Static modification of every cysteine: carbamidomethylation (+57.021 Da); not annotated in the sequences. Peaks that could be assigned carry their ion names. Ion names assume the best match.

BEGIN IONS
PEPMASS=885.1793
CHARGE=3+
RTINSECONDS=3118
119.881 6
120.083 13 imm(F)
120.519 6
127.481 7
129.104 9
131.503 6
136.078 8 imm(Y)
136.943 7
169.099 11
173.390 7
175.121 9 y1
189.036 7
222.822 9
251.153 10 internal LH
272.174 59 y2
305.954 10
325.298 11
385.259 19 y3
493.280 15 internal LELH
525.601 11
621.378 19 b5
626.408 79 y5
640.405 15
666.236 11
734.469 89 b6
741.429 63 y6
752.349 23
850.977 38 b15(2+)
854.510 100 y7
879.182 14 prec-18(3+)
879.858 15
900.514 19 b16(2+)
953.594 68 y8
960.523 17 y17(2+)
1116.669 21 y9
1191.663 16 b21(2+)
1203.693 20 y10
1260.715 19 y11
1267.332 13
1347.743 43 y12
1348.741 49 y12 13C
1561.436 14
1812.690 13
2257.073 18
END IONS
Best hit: KLELHLPKFSISGSYVLDQILPR
How sure: 0.99
Mods: none
Monoisotopic mass: 2652.5003 Da
Precursor error: +5.9 ppm
Bonds covered: 13 of 22
Stretches of unproven order: K1-H5, P7-I11, Q19-I20

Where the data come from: The sample is from Homo sapiens. Digestion: trypsin. Fragmentation mode: HCD.